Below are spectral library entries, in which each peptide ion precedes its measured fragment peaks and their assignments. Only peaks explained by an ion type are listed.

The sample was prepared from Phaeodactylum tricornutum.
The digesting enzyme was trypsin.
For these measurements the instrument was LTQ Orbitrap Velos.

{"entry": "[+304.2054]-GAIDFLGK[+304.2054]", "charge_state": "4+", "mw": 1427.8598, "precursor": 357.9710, "mzs": [508.3340, 433.2660, 661.3760, 235.1070, 362.2290, 405.2700, 451.3130, 233.1640, 621.4170, 229.1170, 546.3490, 263.1020, 226.1600, 808.4400, 305.2080, 311.2100, 254.6720, 261.1580, 518.3530], "intensities": [999, 876, 692, 411, 358, 205, 167, 161, 144, 141, 130, 129, 103, 61, 57, 46, 32, 30, 25], "ion": ["y2", "b2", "b4", "DF-CO internal", "b1", "a2", "y1", "FL-CO internal", "y3", "ID internal", "b3", "DF internal", "y1++", "b5", "cleaved tag", "y3++", "y2++", "FL internal", "a3"]}
Probability correct: 99%